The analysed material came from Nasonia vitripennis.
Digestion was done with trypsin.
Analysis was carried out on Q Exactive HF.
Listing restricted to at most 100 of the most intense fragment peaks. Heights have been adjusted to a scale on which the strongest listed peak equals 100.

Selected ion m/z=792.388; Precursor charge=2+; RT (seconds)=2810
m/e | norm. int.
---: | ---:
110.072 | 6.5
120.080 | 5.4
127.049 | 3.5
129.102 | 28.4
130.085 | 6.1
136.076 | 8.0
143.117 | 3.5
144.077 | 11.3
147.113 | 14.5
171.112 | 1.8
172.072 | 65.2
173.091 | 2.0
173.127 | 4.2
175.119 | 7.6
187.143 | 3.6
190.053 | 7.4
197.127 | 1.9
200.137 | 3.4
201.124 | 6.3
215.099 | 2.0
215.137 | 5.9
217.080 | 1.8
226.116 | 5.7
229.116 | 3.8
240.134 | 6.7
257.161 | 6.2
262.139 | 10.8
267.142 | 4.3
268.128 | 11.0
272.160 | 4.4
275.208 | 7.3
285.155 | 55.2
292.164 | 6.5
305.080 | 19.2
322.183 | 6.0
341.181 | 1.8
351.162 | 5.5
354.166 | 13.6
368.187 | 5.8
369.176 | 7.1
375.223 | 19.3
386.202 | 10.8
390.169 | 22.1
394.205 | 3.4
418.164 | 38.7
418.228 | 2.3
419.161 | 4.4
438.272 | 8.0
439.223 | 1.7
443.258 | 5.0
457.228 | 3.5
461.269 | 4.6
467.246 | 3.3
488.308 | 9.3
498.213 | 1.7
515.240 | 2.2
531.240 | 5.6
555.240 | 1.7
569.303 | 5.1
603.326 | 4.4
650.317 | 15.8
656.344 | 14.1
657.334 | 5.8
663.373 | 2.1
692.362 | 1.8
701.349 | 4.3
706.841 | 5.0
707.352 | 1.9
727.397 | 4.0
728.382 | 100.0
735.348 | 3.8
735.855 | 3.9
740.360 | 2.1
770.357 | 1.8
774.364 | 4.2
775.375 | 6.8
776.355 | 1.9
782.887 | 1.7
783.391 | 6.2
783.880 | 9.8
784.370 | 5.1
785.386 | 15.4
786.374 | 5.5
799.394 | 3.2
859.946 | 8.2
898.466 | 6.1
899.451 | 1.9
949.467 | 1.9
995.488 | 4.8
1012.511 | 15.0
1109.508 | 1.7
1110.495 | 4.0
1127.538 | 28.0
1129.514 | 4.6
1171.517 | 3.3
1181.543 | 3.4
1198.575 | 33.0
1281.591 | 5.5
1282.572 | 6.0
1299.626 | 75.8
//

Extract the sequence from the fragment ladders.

Precursor record: m/z 792.388 | charge 2+ | neutral mass 1582.761 Da.

y series (read from the C-terminus; start 19.018, water plus a proton):
y1 147.113: +128.095 = K
y2 275.208: +128.095 = K
y3 438.272: +163.064 = Y
y5 656.344: +218.072 = a gap that fits A + M(+15.99), or M + S (order open)
y6 785.386: +129.042 = E
y7 898.466: +113.080 = L/I
y8 1012.511: +114.045 = N
y9 1127.538: +115.027 = D
y10 1198.575: +71.037 = A
y11 1299.626: +101.051 = T
Subtracting the last y ion from MH+: 284.14 = a gap that fits F + H, or Q + R (order open)

With a proton (1.007) as the starting point, the b ladder from the N-terminus reads:
b2 172.072: +171.065 = a gap that fits G + N (order open)
b3 285.155: +113.083 = L/I
b4 386.202: +101.047 = T
b? 799.394: +413.192 = a gap (residues unknown)

These steps get as far as [171.065 Da]LTADNLE[218.072 Da]YKK, leaving the gaps open. L = Leu or Ile.

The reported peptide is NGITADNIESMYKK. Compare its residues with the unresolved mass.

The gap of 171.065 is NG, calculated 171.064.
The gap of 218.072 is SM, calculated 218.073.
Calculated mass 1582.766 Da; observed 1582.761 Da.

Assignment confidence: 99%
Fragment matches: y1 147.113, y2 275.208, y3 438.272, y5 656.344, y6 785.386, y7 898.466, y8 1012.511, y9 1127.538, y10 1198.575, y11 1299.626, y11 2+ 650.317, b2 172.072, b3 285.155, b4 386.202, b8 799.394, y1-H2O 129.102, y1-NH3 130.085, y8-NH3 995.488, y10-NH3 1181.543, b3-H2O 267.142, b3-NH3 268.128, b4-NH3 369.176, b6-NH3 555.240, a2 144.077, a3 257.161, p-H2O 2+ 783.391, p-NH3 2+ 783.880, internal GI-CO 143.117, internal GI 171.112, internal TA 173.091, internal IT-CO 187.143, internal IT-H2O 197.127, internal IT 215.137, internal ES 217.080, internal GIT 272.160, internal YK 292.164, imm(Y) 136.076